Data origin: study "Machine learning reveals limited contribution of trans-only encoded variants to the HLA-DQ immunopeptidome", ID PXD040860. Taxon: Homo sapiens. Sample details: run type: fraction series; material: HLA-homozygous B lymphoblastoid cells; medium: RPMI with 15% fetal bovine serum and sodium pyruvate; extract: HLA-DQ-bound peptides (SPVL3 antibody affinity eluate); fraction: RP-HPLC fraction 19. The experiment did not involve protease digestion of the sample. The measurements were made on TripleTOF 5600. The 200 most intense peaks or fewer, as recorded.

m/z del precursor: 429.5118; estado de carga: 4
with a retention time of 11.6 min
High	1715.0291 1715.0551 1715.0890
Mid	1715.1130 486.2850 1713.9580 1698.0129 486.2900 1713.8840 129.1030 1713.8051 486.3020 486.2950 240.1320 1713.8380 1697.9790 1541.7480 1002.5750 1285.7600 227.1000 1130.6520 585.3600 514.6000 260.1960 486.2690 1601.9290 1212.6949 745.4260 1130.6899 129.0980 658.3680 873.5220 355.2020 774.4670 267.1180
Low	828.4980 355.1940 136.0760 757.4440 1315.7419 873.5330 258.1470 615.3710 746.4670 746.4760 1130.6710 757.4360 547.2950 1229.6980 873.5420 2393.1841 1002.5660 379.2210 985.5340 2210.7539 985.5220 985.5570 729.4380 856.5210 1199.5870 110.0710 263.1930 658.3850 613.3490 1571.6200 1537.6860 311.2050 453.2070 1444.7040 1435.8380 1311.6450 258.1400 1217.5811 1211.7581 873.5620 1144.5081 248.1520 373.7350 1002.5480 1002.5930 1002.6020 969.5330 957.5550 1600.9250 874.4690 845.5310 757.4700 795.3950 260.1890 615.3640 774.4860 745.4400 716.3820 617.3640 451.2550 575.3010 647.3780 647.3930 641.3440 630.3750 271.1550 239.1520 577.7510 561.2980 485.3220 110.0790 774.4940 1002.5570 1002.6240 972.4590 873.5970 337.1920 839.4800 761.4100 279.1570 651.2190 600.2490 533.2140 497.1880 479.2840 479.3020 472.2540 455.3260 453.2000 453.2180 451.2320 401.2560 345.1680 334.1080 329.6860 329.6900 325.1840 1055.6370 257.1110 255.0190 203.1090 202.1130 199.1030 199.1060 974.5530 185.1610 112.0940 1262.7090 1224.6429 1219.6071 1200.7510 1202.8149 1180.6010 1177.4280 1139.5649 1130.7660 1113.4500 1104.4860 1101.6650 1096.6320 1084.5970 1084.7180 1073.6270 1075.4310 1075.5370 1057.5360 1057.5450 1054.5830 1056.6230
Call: KLRNYVVEKVPEKL
How sure: very likely
Molecular formula: C79H135N21O21
Calculated monoisotopic mass: 1714.0141 Da
Bond coverage: 6 of 13
Taxon: Homo sapiens
Neutral mass: 1714.018 Da
Order taken from the database: K1-V6, P11-E12, K13-L14
Ion assignments:
y2	260.1960
y4	486.2900
y5	585.3600
b6	774.4670
b7	873.5330
b8	1002.5750
b9	1130.6710
b10²⁺	615.3710
b4-NH3²⁺	248.1520
b5-NH3	658.3680
b5-NH3²⁺	329.6860
b6-NH3	757.4360
b6-NH3²⁺	379.2210
b8-NH3	985.5570
b10-NH3	1212.6949
a6	746.4670
a7	845.5310
parent	1715.0291
imm. Y	136.0760